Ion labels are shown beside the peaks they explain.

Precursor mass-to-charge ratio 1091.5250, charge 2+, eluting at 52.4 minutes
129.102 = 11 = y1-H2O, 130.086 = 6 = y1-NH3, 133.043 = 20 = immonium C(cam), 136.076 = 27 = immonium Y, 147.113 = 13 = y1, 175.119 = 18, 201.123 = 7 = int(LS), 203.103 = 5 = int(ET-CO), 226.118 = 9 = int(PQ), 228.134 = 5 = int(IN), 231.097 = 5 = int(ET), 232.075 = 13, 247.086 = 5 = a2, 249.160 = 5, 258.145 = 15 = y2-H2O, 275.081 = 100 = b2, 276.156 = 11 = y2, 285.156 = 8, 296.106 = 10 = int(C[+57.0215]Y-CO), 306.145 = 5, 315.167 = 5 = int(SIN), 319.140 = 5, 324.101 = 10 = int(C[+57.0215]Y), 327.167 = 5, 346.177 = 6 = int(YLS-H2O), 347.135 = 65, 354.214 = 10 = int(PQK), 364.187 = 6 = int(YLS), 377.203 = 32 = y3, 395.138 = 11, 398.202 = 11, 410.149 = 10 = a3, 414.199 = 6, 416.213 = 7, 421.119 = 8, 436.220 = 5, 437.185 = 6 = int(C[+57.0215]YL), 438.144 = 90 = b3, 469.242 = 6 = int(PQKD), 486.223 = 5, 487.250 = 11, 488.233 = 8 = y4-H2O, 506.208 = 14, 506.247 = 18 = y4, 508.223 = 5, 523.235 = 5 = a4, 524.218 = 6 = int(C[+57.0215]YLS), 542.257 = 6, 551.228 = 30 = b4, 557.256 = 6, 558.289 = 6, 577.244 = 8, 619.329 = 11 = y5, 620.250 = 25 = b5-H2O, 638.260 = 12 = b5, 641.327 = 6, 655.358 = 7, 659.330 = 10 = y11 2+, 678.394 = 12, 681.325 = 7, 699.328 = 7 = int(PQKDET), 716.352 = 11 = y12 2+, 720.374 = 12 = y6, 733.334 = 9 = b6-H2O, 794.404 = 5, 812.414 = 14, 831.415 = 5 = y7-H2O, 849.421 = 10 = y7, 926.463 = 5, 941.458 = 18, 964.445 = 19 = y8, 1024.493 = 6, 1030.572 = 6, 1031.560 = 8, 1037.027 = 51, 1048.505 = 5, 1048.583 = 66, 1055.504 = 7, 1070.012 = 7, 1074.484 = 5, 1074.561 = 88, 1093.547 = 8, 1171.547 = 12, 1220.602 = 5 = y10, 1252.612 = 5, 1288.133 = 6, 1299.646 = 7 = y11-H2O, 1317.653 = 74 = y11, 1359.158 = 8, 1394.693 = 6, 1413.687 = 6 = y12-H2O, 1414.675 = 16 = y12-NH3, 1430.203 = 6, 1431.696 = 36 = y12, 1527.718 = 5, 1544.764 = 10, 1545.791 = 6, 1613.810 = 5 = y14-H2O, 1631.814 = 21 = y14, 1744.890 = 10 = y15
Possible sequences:
1) [+43.0058]-AC[+57.0215]YLSINPQKDETLETEK (high, 99%)
Mods: carbamylation on the N-terminus and carbamidomethylation on C2; Chemical formula: C92H148N24O35S; Share of listed intensity explained: 56%; Protein match: Alpha-centractin (ACTR1A, P61163); Location: 221-238; Order taken from the database: A1-C2, Q9-K10

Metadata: Sample origin: Homo sapiens. Enzymatic digestion was performed using trypsin. Precursor fragmentation: HCD.